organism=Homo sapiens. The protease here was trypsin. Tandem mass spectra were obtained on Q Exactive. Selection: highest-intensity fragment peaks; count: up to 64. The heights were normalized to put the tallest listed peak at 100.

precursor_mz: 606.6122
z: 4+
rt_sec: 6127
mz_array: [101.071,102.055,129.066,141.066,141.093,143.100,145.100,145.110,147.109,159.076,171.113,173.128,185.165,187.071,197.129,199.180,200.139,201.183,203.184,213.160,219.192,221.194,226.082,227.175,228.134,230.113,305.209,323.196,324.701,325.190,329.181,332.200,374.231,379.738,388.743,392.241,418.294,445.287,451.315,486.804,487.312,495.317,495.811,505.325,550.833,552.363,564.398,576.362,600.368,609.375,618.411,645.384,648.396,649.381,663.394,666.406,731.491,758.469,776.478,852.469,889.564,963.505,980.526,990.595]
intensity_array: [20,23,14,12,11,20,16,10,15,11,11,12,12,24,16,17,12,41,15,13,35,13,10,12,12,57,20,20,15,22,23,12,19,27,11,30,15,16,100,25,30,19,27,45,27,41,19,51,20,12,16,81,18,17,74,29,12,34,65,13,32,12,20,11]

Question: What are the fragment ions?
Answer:
m/z 451.315: y1 +K(itraq8)
m/z 552.363: y2 +T
m/z 666.406: y3 +N
m/z 852.469: y5 +GE
m/z 980.526: y7 +GA
m/z 392.241: b1 +(itraq8)-S
m/z 505.325: b2 +I
m/z 576.362: b3 +A
m/z 663.394: b4 +S
m/z 776.478: b5 +L
m/z 889.564: b6 +L
m/z 648.396: y3-H2O
m/z 649.381: y3-NH3
m/z 324.701: y3-H2O++
m/z 325.190: y3-NH3++
m/z 963.505: y7-NH3
m/z 487.312: b2-H2O
m/z 645.384: b4-H2O
m/z 758.469: b5-H2O
m/z 129.066: internal GA
m/z 141.066: internal AS-H2O
m/z 159.076: internal AS
m/z 171.113: internal LG
m/z 185.165: internal VL-CO
m/z 187.071: internal GE
m/z 199.180: internal LL-CO
m/z 200.139: internal QV-CO
m/z 213.160: internal VL
m/z 227.175: internal LL
m/z 228.134: internal QV
m/z 230.113: internal TQ
m/z 329.181: internal TQV
m/z 101.071: imm(Q)
m/z 102.055: imm(E)
m/z 305.209: cleaved tag

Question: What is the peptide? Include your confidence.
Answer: (itraq8)-SIASLLTQVLLGAGENTK(itraq8) (prob. 99%)

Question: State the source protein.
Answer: Plasma protease C1 inhibitor (SERPING1, P05155), residues 173 to 190.

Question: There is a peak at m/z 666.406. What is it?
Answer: The ion y3 gives the peak at m/z 666.406; it corresponds to the last 3 residues (NTK), charge 1+.

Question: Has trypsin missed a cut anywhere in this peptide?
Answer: Count: 0.